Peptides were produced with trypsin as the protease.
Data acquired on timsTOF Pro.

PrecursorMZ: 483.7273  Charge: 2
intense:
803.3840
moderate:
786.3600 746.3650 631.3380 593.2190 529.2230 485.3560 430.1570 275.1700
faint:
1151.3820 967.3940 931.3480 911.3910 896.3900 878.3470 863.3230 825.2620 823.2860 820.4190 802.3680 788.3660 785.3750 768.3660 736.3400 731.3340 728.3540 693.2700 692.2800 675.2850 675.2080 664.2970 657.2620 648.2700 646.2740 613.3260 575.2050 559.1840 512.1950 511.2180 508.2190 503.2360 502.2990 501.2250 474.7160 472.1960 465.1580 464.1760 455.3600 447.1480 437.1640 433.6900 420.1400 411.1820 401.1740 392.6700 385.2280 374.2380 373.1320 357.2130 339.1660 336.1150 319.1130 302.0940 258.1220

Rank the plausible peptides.
YGDEQVKQ
Confidence: almost certain

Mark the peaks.
  275.1700 y2+
  302.0940 internal GDE
  336.1150 b3+
  357.2130 y3-NH3+
  373.1320 internal DEQ
  374.2380 y3+
  430.1570 internal GDEQ
  437.1640 a4+
  447.1480 b4-H2O+
  465.1580 b4+
  474.7160 p-H2O++
  502.2990 y4+
  575.2050 b5-H2O+
  593.2190 b5+
  613.3260 y5-H2O+
  631.3380 y5+
  692.2800 b6+
  728.3540 y6-H2O+
  746.3650 y6+
  785.3750 y7-H2O+
  786.3600 y7-NH3+
  802.3680 b7-H2O+
  803.3840 y7+

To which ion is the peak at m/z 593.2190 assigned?
The ion at m/z 593.2190 is b5+, corresponding to the first 5 residues (YGDEQ), charge 1+.

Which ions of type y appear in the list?
y2, y3, y4, y5, y6 and y7.

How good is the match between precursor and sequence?
Compared with the calculated m/z (483.7300), the error amounts to -5.6 ppm.

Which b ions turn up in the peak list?
b3, b4, b5 and b6.